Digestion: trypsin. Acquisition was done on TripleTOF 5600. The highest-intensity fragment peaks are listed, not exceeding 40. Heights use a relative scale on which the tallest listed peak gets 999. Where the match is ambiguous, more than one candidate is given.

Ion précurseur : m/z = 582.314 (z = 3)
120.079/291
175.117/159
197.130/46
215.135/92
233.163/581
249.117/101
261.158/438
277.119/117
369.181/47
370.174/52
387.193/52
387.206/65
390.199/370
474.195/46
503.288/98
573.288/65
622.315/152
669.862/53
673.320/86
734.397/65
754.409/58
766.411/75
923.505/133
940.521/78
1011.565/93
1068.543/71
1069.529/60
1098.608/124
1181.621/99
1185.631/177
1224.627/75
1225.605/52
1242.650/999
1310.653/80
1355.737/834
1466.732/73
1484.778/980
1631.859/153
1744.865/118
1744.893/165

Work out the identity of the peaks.
y1 +R	175.117
y3 +PD	387.193
y8	940.521
y9 +A	1011.565
y10 +S	1098.608
y11 +S	1185.631
y12 +G	1242.650
y13 +I	1355.737
y14 +E	1484.778
y15 +F	1631.859
b2 +LF	261.158
b3 +E	390.199
b4 +I	503.288
y3-H2O	369.181
y3-NH3	370.174
y8-NH3	923.505
y12-H2O	1224.627
y12-NH3	1225.605
y13-NH3 2+	669.862
y14-H2O	1466.732
a2	233.163
internal-FE	277.119
imm. F	120.079

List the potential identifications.
LFEIGSSAGLNLRPDR 99%